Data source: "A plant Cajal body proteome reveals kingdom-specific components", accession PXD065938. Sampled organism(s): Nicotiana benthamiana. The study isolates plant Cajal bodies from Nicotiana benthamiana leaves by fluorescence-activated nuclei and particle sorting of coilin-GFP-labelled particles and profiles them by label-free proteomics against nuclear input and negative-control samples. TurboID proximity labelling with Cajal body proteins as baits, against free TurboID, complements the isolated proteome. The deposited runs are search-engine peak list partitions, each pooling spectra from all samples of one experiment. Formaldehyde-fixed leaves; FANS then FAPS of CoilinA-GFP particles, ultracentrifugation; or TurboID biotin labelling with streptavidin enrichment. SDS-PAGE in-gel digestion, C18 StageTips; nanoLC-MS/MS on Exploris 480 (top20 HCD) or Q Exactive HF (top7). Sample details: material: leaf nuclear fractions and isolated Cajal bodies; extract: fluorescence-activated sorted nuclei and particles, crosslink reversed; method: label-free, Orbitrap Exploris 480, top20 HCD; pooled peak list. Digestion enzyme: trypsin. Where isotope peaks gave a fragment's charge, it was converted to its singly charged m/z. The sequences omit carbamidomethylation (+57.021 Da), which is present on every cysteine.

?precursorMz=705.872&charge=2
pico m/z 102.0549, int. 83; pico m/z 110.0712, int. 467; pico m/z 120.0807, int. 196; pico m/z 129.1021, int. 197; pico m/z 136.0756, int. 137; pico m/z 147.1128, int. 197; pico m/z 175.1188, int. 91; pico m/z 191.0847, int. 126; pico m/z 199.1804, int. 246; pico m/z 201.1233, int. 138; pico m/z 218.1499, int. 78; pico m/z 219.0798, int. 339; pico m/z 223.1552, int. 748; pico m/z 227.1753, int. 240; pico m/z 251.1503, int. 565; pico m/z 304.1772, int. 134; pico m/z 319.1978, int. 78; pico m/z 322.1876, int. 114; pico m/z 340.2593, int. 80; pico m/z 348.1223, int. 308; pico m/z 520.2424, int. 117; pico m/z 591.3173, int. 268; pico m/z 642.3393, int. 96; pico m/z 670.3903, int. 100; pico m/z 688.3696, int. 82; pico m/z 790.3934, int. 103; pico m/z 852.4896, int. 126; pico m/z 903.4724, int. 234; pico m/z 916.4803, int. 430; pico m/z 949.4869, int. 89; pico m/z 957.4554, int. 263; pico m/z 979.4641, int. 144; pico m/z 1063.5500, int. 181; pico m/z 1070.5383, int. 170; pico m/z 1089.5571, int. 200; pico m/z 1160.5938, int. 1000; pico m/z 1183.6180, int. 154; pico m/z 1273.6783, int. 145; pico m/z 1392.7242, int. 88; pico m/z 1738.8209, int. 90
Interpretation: HIAWLNDELTAK (confidence 99%)
Elemental formula: C64H99N17O19
Calculated mass: 1409.7303 Da
Intensity explained: 54%
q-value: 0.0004
Stretches of unproven order: N6-E8
What each peak is: 147.1128 [y(1)], 218.1499 [y(2)], 319.1978 [y(3)], 790.3934 [y(7)], 903.4724 [y(8)], 1089.5571 [y(9)], 1160.5938 [y(10)], 1273.6783 [y(11)], 251.1503 [b(2)], 322.1876 [b(3)], 979.4641 [b(8)], 129.1021 [y(1)-H2O], 201.1233 [y(2)-NH3], 304.1772 [b(3)-H2O], 223.1552 [a(2)], 102.0549 [E immonium], 110.0712 [H immonium]